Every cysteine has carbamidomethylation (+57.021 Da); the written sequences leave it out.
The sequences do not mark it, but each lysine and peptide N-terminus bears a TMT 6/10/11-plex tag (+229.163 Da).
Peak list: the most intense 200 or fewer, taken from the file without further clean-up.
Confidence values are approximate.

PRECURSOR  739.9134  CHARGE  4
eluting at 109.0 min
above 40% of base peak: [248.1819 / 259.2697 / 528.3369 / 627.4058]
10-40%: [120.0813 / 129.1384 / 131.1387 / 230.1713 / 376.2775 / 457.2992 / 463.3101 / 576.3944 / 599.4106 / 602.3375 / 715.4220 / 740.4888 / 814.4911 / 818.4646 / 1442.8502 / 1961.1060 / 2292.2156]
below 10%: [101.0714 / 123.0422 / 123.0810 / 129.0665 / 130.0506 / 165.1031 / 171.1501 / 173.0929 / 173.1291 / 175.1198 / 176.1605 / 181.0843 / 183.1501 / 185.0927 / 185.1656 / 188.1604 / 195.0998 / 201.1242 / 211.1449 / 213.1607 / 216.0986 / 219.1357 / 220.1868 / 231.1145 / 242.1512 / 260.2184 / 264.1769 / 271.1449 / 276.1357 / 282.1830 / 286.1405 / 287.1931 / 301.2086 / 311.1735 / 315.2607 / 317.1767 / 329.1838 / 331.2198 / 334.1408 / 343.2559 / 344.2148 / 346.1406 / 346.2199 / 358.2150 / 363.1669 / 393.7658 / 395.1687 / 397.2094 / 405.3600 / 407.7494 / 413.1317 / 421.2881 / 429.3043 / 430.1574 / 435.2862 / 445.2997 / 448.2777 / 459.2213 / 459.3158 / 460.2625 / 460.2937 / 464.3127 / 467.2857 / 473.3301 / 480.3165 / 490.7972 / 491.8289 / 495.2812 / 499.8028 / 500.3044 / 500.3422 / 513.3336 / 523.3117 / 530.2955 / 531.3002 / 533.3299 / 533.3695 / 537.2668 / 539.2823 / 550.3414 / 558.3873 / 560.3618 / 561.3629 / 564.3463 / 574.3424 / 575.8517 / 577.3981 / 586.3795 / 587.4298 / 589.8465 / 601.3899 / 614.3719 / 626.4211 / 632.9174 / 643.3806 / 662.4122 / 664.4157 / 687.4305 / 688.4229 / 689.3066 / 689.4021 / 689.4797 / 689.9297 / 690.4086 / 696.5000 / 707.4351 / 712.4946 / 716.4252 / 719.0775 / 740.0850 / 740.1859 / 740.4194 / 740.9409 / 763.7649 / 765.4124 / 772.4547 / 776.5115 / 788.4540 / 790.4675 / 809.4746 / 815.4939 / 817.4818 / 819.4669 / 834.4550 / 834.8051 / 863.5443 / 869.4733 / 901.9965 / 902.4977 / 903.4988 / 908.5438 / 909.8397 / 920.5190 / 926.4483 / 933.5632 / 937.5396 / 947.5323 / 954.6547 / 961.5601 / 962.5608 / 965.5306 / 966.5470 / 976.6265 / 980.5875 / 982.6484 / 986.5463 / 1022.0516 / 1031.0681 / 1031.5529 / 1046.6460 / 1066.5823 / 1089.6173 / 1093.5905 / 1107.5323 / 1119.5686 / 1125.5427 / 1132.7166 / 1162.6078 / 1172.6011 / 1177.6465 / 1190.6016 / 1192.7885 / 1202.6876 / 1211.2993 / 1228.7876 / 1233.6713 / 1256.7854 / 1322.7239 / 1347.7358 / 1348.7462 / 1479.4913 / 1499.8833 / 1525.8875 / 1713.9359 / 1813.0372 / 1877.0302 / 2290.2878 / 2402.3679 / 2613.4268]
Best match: TEAALVFQSGFTTNQGVLSSILSK (0.99)
Chemical formula: C127[13C]8H220N30[15N]2O41
Theoretical neutral mass: 2955.6323 Da
Backbone bonds with an ion: 17 of 23
Annotated peaks:
mz,ion
376.2775,y1+
463.3101,y2+
576.3944,y3+
689.4797,y4+
776.5115,y5+
863.5443,y6+
976.6265,y7+
1132.7166,y9+
331.2198,b1+
460.2625,b2+
531.3002,b3+
602.3375,b4+
715.4220,b5+
814.4911,b6+
961.5601,b7+
1089.6173,b8+
1233.6713,b10+
445.2997,y2-H2O+
558.3873,y3-H2O+
574.3424,a4+
687.4305,a5+
933.5632,a7+
363.1669,int. FQS
101.0714,imm(Q)
120.0813,imm(F)
230.1713,cleaved tag
129.1384,tag reporter
131.1387,tag reporter
464.3127,y2+ iso1
577.3981,y3+ iso1
716.4252,b5+ iso1
815.4939,b6+ iso1
962.5608,b7+ iso1

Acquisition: The sample originates from Bacillus subtilis PY79. Experimental condition: strain: PY79; material: mature spores; extract: high pH reversed-phase peptide fraction; fraction: 8. Protease: trypsin. Instrument used: Orbitrap Fusion.